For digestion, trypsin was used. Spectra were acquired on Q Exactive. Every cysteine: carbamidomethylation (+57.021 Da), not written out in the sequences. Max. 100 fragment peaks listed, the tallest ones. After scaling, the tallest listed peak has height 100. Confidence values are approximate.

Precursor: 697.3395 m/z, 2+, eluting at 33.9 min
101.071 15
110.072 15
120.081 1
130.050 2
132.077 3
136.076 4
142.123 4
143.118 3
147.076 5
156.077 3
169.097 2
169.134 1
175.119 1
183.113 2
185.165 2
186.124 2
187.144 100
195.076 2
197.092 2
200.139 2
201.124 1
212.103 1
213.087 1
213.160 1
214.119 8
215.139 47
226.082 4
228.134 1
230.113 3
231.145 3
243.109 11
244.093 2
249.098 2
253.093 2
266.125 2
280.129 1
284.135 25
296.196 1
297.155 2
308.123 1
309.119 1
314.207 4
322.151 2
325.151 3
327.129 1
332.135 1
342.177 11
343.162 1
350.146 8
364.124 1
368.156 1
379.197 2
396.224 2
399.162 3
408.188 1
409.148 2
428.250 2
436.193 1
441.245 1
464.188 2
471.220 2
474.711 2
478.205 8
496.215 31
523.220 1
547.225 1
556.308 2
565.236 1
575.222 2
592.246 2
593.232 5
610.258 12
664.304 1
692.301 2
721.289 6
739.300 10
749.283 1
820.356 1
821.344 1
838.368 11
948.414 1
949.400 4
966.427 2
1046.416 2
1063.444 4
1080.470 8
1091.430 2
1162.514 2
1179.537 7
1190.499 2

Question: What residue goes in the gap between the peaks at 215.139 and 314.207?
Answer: The peaks are 99.068 apart, matching valine (V) with residue mass 99.068.

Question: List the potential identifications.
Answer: TIVNQVENPDHQ
Posterior probability: 0.99

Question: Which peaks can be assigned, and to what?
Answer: 147.076 -> y1, 284.135 -> y2, 399.162 -> y3, 496.215 -> y4, 610.258 -> y5, 739.300 -> y6, 838.368 -> y7, 966.427 -> y8, 1080.470 -> y9, 1179.537 -> y10, 215.139 -> b2, 314.207 -> b3, 428.250 -> b4, 556.308 -> b5, 130.050 -> y1-NH3, 266.125 -> y2-H2O, 478.205 -> y4-H2O, 592.246 -> y5-H2O, 593.232 -> y5-NH3, 721.289 -> y6-H2O, 820.356 -> y7-H2O, 821.344 -> y7-NH3, 948.414 -> y8-H2O, 949.400 -> y8-NH3, 474.711 -> y8-H2O++, 1063.444 -> y9-NH3, 1162.514 -> y10-NH3, 296.196 -> b3-H2O, 187.144 -> a2, 185.165 -> internal-IV-CO, 186.124 -> internal-VN-CO, 200.139 -> internal-QV-CO, 212.103 -> internal-NP, 213.087 -> internal-PD, 213.160 -> internal-IV, 214.119 -> internal-VN, 226.082 -> internal-EN-H2O, 228.134 -> internal-QV, 243.109 -> internal-NQ, 244.093 -> internal-EN, 253.093 -> internal-DH, 325.151 -> internal-VEN-H2O, 327.129 -> internal-NPD, 342.177 -> internal-VNQ, 343.162 -> internal-VEN, 350.146 -> internal-PDH, 441.245 -> internal-VNQV, 464.188 -> internal-NPDH, 471.220 -> internal-NQVE, 101.071 -> imm. Q, 110.072 -> imm. H

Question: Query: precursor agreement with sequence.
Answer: The calculated value is m/z 697.3390, and the resulting error is +0.8 ppm.

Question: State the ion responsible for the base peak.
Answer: You are looking at a2 at m/z 187.144, which corresponds to the first 2 residues (TI), charge 1+, minus CO.

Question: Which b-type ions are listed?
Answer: b2, b3, b4 and b5.

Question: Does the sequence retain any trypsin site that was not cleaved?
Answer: No site was missed.